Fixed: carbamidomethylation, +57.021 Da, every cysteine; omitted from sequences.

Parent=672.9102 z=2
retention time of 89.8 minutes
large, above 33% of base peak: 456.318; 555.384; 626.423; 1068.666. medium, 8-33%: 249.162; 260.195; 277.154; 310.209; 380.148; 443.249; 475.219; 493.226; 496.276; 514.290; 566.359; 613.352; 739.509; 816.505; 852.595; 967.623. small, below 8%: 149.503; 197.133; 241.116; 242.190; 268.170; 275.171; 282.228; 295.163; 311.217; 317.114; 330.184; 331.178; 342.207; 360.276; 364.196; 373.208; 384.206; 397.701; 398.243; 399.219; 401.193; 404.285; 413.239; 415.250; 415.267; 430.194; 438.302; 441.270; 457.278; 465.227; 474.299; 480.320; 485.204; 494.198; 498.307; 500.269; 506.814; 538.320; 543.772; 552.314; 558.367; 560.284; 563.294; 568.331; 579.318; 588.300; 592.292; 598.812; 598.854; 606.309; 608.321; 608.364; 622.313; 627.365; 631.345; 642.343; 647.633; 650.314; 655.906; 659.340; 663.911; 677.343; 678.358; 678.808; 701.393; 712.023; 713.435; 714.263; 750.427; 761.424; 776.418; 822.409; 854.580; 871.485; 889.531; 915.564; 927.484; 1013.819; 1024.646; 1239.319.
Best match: IYTDLLAVPVIK
Match confidence: almost certain, 99%
PTMs: none | Chemical formula: C65H109N13O17 | Error: -0.4 ppm | Share of listed intensity explained: 55% | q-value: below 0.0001 | Precursor neutral mass: 1343.806 Da | Order taken from the database: I1-Y2, P9-V10, I11-K12
Fragment annotation:
- 249.162: a_2+
- 260.195: y_2+
- 277.154: b_2+
- 380.148: internal YTD
- 413.239: internal DLLA
- 443.249: internal TDLL
- 456.318: y_4+
- 475.219: b_4-H2O+
- 493.226: b_4+
- 555.384: y_5+
- 588.300: b_5-H2O+
- 606.309: b_5+
- 626.423: y_6+
- 663.911: p-H2O++
- 701.393: b_6-H2O+
- 739.509: y_7+
- 852.595: y_8+
- 871.485: b_8-H2O+
- 967.623: y_9+
- 1068.666: y_10+

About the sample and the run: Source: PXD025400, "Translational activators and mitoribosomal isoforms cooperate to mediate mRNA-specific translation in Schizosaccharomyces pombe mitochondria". Biological source: Schizosaccharomyces pombe 927. Proteolysis: trypsin. The instrument was timsTOF Pro.